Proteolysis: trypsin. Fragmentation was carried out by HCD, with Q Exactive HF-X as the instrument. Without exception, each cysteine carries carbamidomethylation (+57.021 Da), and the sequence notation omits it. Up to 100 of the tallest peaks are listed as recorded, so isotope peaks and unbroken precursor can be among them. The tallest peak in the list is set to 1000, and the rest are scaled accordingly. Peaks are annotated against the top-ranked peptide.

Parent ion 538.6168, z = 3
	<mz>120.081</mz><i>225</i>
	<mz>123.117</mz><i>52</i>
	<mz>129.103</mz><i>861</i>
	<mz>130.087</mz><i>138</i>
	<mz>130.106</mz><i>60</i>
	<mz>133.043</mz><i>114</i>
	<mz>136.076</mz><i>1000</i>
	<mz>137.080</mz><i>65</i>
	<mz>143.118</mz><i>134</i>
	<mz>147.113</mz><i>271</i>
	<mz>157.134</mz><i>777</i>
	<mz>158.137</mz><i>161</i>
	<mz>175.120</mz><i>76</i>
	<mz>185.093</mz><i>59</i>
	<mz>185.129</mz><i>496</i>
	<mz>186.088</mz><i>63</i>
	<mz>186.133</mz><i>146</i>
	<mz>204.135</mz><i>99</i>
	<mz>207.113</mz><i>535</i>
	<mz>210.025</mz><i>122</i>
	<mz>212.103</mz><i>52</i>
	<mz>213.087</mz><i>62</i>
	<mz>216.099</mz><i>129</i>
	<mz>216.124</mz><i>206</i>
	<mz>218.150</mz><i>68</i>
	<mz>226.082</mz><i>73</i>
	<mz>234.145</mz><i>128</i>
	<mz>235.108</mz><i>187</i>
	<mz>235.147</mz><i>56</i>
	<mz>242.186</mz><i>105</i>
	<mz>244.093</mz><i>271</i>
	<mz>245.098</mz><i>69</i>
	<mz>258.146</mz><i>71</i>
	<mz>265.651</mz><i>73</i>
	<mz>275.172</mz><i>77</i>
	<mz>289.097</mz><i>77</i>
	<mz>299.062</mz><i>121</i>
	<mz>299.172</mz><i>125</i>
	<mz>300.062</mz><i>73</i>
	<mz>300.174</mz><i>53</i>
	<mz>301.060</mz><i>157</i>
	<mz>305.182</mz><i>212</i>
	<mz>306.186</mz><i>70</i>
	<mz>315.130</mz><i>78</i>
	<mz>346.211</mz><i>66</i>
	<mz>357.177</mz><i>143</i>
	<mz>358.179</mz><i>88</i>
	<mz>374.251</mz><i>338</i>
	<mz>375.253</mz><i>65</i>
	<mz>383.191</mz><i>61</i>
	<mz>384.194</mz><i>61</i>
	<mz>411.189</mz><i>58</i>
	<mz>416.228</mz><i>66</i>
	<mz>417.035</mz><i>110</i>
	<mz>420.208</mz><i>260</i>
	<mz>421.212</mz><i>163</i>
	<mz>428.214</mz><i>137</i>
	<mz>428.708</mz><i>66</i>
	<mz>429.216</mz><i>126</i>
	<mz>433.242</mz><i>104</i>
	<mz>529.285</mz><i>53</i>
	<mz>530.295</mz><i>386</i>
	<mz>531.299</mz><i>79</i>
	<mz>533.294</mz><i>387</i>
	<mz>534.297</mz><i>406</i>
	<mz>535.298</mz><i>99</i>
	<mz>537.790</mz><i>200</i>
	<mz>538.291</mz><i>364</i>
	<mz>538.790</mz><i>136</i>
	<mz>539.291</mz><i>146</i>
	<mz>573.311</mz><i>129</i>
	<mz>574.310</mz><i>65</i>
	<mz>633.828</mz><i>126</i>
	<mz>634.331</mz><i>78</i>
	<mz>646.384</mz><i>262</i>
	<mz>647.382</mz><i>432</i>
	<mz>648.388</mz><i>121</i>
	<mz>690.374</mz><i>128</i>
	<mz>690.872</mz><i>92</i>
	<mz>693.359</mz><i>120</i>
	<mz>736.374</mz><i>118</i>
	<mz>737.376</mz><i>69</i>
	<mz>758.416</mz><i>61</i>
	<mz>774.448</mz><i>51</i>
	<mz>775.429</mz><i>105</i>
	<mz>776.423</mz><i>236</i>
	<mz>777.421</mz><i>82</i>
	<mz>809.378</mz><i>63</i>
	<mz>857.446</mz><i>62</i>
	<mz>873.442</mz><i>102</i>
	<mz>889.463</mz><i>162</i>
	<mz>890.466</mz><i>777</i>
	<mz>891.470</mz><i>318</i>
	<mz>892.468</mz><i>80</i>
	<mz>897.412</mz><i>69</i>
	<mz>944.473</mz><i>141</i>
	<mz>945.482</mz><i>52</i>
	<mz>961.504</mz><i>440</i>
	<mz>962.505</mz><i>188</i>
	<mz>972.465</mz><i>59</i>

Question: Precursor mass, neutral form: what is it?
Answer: Take the m/z, subtract 1.00728, multiply what remains by 3, and you get 1612.829 Da.

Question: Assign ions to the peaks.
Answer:
y1-H2O 129.103
y1-NH3 130.087
y1-H2O M+1 130.106
Imm-Y 136.076
Imm-Y M+1 137.080
y1 147.113
y2 204.135
a2 207.113
b2 235.108
y3-NH3 258.146
y6²⁺ 265.651
y3 275.172
y4 346.211
y5 433.242
y6 530.295
y6 M+1 531.299
y12²⁺ 633.828
y12²⁺ M+1 634.331
y13²⁺ 690.374
y13²⁺ M+1 690.872
y7 693.359
b7 774.448
y9 897.412

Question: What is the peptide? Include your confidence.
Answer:
#1 AYIKLQGM[Oxidation]YPSAAGK: 99%
Further peaks fit a co-eluting peptide: LANEIIDASK [z=2] - b2 185.129, y2 234.145, b3 299.172, y3 305.182, y4 420.208, b4 428.214, y5 533.294, y8 889.463